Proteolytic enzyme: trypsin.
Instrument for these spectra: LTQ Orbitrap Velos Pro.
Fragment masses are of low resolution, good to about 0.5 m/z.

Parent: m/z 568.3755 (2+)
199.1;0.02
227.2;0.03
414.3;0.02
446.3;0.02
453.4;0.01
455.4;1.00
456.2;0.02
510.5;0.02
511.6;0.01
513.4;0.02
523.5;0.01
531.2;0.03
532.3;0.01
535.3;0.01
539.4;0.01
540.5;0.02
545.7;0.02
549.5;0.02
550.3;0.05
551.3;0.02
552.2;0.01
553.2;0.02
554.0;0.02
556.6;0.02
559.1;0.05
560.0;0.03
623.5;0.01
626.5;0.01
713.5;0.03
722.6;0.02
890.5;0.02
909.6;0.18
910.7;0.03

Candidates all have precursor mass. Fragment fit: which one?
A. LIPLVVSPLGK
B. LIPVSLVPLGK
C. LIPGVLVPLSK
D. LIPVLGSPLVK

LIPVSLVPLGK (B).

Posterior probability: 99%
Ion assignments: 199.1 -> a2+, 227.2 -> b2+, 414.3 -> y4+, 446.3 -> y9-H2O++, 455.4 -> y9++, 713.5 -> y7+, 909.6 -> y9+, 910.7 -> y9+ iso1